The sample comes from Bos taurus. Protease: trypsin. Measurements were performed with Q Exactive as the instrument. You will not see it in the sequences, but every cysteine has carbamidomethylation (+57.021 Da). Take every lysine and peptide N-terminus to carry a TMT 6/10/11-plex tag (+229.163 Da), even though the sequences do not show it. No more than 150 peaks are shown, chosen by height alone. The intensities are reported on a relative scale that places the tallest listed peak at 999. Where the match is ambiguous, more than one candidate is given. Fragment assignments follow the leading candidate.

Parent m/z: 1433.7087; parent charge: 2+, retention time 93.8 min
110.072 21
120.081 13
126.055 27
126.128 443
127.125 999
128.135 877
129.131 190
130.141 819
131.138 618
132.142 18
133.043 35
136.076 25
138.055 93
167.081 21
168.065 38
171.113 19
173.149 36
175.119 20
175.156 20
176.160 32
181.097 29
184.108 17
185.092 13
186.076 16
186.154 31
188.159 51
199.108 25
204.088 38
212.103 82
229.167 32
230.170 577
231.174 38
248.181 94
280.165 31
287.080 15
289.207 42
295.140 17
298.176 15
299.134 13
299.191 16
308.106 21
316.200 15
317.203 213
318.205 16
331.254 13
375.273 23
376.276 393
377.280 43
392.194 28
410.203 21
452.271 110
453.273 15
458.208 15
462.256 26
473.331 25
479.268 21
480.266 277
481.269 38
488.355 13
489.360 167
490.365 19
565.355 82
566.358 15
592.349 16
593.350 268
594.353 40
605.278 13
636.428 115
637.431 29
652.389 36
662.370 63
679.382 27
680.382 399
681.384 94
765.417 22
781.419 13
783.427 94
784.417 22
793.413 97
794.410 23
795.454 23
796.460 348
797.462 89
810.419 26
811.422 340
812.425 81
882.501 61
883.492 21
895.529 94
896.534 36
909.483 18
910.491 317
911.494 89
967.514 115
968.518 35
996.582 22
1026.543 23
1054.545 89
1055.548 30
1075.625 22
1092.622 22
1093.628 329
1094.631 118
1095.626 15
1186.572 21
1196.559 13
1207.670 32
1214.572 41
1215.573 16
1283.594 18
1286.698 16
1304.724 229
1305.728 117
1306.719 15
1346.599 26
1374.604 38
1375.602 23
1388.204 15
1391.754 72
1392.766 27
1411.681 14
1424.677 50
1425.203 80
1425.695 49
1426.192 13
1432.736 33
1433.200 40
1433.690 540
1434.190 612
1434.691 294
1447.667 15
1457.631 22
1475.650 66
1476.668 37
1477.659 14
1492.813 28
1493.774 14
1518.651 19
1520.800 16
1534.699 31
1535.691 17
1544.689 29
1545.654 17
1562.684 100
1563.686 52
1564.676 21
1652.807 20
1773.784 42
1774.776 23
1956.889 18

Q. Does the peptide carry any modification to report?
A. None to report.

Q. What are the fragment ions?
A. 376.276 [y1+ +K]; 489.360 [y2+ +L]; 636.428 [y3+ +F]; 796.460 [y4+ +C]; 895.529 [y5+ +V]; 996.582 [y6+ +T]; 1093.628 [y7+ +P]; 1207.670 [y8+ +N]; 1304.724 [y9+ +P]; 1391.754 [y10+ +S]; 1492.813 [y11+ +T]; 317.203 [b1+ +S]; 480.266 [b2+ +Y]; 593.350 [b3+ +L]; 680.382 [b4+ +S]; 811.422 [b5+ +M]; 910.491 [b6+ +V]; 967.514 [b7+ +G]; 1054.545 [b8+ +S]; 1214.572 [b9+ +C]; 1374.604 [b10+ +C]; 1475.650 [b11+ +T]; 1562.684 [b12+ +S]; 1773.784 [b14+ +PN]; 1075.625 [y7-H2O+]; 462.256 [b2-H2O+]; 662.370 [b4-H2O+]; 793.413 [b5-H2O+]; 1196.559 [b9-H2O+]; 1457.631 [b11-H2O+]; 289.207 [a1+]; 452.271 [a2+]; 565.355 [a3+]; 652.389 [a4+]; 783.427 [a5+]; 882.501 [a6+]; 1026.543 [a8+]; 1447.667 [a11+]; 1534.699 [a12+]; 1425.203 [precursor-NH3++]; 167.081 [internal SP-H2O]; 171.113 [internal PT-CO]; 181.097 [internal PT-H2O]; 184.108 [internal PN-CO]; 185.092 [internal SP]; 199.108 [internal PT]; 212.103 [internal PN]; 280.165 [internal PTV-H2O]; 298.176 [internal PTV]; 299.134 [internal SPN]; 308.106 [internal CF]; 410.203 [internal PNPT]; 458.208 [internal PTVC]; 605.278 [internal PTVCF]; 120.081 [immonium F]; 133.043 [immonium C(cam)]; 136.076 [immonium Y]; 230.170 [whole tag]; 126.128 [reporter]; 127.125 [reporter]; 128.135 [reporter]; 129.131 [reporter]; 130.141 [reporter]; 131.138 [reporter]; 132.142 [reporter M+1]; 231.174 [whole tag M+1]; 318.205 [b1+ M+1]; 377.280 [y1+ M+1]; 453.273 [a2+ M+1]; 481.269 [b2+ M+1]; 490.365 [y2+ M+1]; 566.358 [a3+ M+1]; 594.353 [b3+ M+1]; 637.431 [y3+ M+1]; 681.384 [b4+ M+1]; 794.410 [b5-H2O+ M+1]; 797.462 [y4+ M+1]; 812.425 [b5+ M+1]; 896.534 [y5+ M+1]; 911.494 [b6+ M+1]; 968.518 [b7+ M+1]; 1055.548 [b8+ M+1]; 1094.631 [y7+ M+1]; 1095.626 [y7+ M+2]; 1215.573 [b9+ M+1]; 1305.728 [y9+ M+1]; 1375.602 [b10+ M+1]; 1392.766 [y10+ M+1]; 1425.695 [precursor-NH3++ M+1]; 1426.192 [precursor-NH3++ M+2]; 1535.691 [a12+ M+1]; 1563.686 [b12+ M+1]; 1564.676 [b12+ M+2]; 1774.776 [b14+ M+1]

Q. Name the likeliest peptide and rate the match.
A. SYLSMVGSCCTSPNPTVCFLK
Probability correct: 99%

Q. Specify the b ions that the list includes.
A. b1, b2, b3, b4, b5, b6, b7, b8, b9, b10, b11, b12 and b14.

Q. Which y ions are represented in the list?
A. y1, y2, y3, y4, y5, y6, y7, y8, y9, y10 and y11.

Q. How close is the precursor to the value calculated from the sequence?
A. theoretical_mz=1433.7042; error=+3.1 ppm.